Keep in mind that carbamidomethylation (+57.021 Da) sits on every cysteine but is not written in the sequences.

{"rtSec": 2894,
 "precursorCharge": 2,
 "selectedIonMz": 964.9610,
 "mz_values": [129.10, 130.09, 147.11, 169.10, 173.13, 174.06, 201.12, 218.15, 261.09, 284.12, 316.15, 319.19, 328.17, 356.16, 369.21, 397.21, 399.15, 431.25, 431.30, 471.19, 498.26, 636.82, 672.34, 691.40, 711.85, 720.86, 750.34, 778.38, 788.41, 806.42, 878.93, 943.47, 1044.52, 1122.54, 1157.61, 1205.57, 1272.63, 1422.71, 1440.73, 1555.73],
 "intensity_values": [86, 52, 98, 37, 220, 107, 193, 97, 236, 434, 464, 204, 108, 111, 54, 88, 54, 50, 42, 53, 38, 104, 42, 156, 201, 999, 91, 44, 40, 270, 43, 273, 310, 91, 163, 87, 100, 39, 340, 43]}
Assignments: 147.11 (y1 +K), 218.15 (y2 +A), 319.19 (y3 +T), 691.40 (y7), 806.42 (y8 +D), 943.47 (y9 +H), 1044.52 (y10 +T), 1157.61 (y11 +L), 1272.63 (y12 +D), 636.82 (y12^2), 672.34 (y13^2 +A), 1440.73 (y14 +P), 720.86 (y14^2), 1555.73 (y15 +D), 778.38 (y15^2), 174.06 (b1 +[Acetyl]-M), 261.09 (b2 +S), 129.10 (y1-H2O), 130.09 (y1-NH3), 201.12 (y2-NH3), 788.41 (y8-H2O), 1422.71 (y14-H2O), 711.85 (y14-H2O^2), 356.16 (b3-H2O), 471.19 (b4-H2O), 169.10 (int. PA), 284.12 (int. DPA), 316.15 (int. SLD), 397.21 (int. LDPA), 399.15 (int. DPAD)
Candidate peptides: {"[Acetyl]-MSLDPADLTHDTTGLTAK": 0.99}
Modifications: acetylation on the N-terminus
Error: -6.4 ppm
Bond coverage: 14 of 17
Neutral mass: 1927.907 Da
Order taken from the database: T12-L15

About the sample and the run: In terms of species, the sample is from Homo sapiens. Protein digestion was performed with trypsin. The peptide ions were fragmented by HCD.